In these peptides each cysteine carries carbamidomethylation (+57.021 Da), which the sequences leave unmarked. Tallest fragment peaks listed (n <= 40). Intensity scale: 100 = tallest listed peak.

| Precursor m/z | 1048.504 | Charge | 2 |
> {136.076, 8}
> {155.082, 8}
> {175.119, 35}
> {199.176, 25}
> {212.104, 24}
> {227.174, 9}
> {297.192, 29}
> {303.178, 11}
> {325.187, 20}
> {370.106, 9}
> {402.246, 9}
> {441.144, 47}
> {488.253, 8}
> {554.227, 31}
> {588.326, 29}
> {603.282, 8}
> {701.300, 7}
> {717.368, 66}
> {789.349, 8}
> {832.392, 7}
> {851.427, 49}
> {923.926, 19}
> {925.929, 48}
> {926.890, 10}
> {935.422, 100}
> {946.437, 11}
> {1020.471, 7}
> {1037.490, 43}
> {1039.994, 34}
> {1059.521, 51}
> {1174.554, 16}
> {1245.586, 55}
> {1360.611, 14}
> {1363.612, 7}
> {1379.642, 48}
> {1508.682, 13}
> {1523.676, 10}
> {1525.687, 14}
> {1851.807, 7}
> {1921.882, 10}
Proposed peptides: none found
Measured neutral mass: 2094.993 Da

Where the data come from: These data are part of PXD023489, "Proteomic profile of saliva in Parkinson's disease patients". Sample organism: Homo sapiens. Sample conditions: material: saliva. The proteins were cleaved with trypsin. What were the spectra measured on? Q Exactive.